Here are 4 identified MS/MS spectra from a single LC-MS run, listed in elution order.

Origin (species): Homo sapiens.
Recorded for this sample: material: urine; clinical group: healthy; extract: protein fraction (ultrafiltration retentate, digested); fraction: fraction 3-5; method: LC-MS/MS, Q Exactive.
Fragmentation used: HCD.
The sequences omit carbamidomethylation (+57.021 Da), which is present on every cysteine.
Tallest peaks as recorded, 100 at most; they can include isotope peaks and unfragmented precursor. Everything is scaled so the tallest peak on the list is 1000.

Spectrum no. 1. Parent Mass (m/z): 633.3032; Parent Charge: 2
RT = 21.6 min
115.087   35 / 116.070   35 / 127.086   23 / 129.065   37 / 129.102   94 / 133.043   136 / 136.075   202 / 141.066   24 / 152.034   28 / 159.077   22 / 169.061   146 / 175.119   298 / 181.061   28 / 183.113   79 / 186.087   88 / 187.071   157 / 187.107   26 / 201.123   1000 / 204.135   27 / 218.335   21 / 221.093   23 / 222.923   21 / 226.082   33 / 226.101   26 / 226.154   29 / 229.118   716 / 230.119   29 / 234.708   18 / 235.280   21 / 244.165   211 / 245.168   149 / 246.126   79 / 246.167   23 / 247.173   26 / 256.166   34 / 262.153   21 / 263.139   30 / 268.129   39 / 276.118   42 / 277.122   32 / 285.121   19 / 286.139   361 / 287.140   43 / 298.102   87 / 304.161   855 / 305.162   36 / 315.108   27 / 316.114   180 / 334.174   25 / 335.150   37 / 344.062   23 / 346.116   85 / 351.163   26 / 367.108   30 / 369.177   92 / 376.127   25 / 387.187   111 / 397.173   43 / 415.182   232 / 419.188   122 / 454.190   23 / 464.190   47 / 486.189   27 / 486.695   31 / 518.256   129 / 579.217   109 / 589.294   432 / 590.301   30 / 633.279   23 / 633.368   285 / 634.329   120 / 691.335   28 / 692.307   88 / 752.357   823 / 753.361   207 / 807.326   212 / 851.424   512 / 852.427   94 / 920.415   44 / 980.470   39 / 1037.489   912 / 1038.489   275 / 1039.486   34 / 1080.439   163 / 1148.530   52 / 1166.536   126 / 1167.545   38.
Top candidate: VEGEVYAVDER, 99%
Bonds covered: 10 of 10
Interpreted peaks: 136.075 imm. Y | 159.077 internal-EG-CO | 169.061 internal-EG-H2O | 175.119 y1 | 187.071 internal-EG | 201.123 a2 | 229.118 b2 | 230.119 b2 M+1 | 263.139 internal-VY | 268.129 b3-H2O | 286.139 b3 | 287.140 b3 M+1 | 298.102 internal-EGE-H2O | 304.161 y2 | 305.162 y2 M+1 | 316.114 internal-EGE | 334.174 internal-VYA | 387.187 a4 | 397.173 b4-H2O | 415.182 b4 | 419.188 y3 | 518.256 y4 | 589.294 y5 | 590.301 y5 M+1 | 752.357 y6 | 753.361 y6 M+1 | 851.424 y7 | 852.427 y7 M+1 | 980.470 y8 | 1037.489 y9 | 1038.489 y9 M+1 | 1039.486 y9 M+2 | 1148.530 y10-H2O | 1166.536 y10 | 1167.545 y10 M+1

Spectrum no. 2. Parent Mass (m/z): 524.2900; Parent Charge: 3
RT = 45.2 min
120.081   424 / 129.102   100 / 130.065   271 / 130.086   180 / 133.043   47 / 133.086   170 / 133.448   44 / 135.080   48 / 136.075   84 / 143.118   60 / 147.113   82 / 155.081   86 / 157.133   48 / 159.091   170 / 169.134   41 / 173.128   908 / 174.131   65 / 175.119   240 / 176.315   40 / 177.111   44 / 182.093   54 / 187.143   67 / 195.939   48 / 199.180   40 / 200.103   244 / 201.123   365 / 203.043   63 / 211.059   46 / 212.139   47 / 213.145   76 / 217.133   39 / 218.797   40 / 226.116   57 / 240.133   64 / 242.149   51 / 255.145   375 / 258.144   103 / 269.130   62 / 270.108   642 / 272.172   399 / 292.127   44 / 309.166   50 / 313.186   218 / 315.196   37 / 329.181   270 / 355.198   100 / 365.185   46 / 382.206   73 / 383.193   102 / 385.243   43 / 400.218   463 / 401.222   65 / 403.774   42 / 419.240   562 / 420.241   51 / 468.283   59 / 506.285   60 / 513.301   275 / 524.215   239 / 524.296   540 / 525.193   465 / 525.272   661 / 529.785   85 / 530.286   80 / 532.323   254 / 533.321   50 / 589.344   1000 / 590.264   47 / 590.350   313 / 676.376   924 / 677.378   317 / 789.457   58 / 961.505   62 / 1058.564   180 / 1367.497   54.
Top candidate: SLQALPGDLSGLFPR, 99%
Bonds covered: 12 of 14
Interpreted peaks: 120.081 imm. F | 155.081 internal-PG | 173.128 a2 | 174.131 a2 M+1 | 175.119 y1 | 200.103 internal-QA | 201.123 b2 | 240.133 internal-LSG-H2O | 242.149 internal-LQ | 255.145 y2-NH3 | 258.144 internal-LSG | 270.108 internal-PGD | 272.172 y2 | 313.186 internal-LQA | 329.181 b3 | 382.206 b4-H2O | 383.193 b4-NH3 | 400.218 b4 | 401.222 b4 M+1 | 419.240 y3 | 420.241 y3 M+1 | 513.301 b5 | 529.785 y10++ | 530.286 y10++ M+1 | 532.323 y4 | 589.344 y5 | 590.350 y5 M+1 | 676.376 y6 | 677.378 y6 M+1 | 789.457 y7 | 961.505 y9 | 1058.564 y10

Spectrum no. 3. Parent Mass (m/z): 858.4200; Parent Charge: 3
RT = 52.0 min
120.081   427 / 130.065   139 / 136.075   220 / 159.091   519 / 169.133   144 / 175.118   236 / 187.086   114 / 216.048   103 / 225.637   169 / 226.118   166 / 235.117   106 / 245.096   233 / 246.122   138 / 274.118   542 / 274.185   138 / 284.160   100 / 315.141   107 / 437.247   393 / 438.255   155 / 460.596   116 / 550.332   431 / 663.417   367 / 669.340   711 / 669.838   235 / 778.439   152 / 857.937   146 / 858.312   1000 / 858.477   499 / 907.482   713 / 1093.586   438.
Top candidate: YSLTLWQAASDPM(ox)SVEDLLYVR, 90%
Bonds covered: 9 of 21
Interpreted peaks: 136.075 imm. Y | 159.091 imm. W | 175.118 y1 | 245.096 internal-PM(ox) | 274.185 y2 | 315.141 internal-WQ | 437.247 y3 | 550.332 y4 | 663.417 y5 | 669.340 y11++ | 669.838 y11++ M+1 | 778.439 y6 | 907.482 y7 | 1093.586 y9

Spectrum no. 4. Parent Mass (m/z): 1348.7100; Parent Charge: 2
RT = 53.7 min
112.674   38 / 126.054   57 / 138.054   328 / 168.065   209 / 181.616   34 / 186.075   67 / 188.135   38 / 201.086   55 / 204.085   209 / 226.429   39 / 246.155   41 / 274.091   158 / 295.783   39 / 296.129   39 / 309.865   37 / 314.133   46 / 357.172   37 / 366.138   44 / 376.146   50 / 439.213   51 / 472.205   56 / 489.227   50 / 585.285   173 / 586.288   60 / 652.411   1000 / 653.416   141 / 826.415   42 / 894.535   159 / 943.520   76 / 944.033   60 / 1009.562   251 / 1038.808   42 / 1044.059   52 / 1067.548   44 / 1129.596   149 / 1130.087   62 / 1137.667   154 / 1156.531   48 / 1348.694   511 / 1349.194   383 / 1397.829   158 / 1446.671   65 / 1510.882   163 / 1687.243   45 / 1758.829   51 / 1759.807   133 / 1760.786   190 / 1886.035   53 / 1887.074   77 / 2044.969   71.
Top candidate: (pyro)-QVLDGNSNPYDIFLKDLEPPIVAR, 90%
Bonds covered: 11 of 23
Interpreted peaks: 246.155 y2 | 376.146 internal-PYD | 439.213 b4 | 652.411 y6 | 653.416 y6 M+1 | 894.535 y8 | 943.520 y16++ | 1009.562 y9 | 1044.059 y18++ | 1129.596 y20++ | 1137.667 y10 | 1348.694 precursor++ | 1349.194 precursor++ M+1 | 1397.829 y12 | 1446.671 b13 | 1510.882 y13 | 1886.035 y16 | 2044.969 b18